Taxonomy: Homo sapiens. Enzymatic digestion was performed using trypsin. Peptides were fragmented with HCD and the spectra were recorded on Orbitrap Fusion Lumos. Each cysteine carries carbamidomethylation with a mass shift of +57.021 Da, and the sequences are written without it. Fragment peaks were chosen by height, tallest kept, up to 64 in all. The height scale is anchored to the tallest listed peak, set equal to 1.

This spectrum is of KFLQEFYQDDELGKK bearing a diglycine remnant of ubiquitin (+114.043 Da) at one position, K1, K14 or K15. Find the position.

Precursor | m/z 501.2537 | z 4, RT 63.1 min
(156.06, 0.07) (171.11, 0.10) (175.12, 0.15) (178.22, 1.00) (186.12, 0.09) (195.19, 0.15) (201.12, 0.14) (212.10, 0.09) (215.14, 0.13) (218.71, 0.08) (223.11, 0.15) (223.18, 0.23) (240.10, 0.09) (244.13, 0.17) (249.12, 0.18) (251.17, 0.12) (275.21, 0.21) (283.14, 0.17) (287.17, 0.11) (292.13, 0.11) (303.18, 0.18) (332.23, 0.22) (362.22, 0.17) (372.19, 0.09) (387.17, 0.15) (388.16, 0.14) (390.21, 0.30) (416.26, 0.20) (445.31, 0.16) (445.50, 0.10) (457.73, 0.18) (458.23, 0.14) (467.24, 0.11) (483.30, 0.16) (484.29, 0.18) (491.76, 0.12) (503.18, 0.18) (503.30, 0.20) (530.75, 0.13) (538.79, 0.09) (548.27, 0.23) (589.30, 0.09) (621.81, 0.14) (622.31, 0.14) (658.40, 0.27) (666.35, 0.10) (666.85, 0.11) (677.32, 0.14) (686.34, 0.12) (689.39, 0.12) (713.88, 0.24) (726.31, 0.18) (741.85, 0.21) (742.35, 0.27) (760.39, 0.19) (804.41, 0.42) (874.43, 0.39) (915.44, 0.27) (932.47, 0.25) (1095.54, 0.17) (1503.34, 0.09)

The site turns out to be K1: K(gg)FLQEFYQDDELGKK. The signal assigned to b2 at 390.21, y7 at 804.41 and y8 at 932.47 is compatible with K1 and not with K14. Looking at b2 at 390.21, y7 at 804.41 and y8 at 932.47, the match is with K1, not with K15.

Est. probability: 99%
What each peak is:
y2	275.21
y3	332.23
y4	445.31
y7	804.41
y8	932.47
y9	1095.54
y9^2	548.27
y10^2	621.81
b2	390.21
b3	503.30
y8-NH3	915.44
y8-H2O^2	457.73
y8-NH3^2	458.23
y11-H2O^2	677.32
y12-NH3^2	741.85
b5-NH3^2	372.19
a2	362.22
y10^2 M+1	622.31
y12-NH3^2 M+1	742.35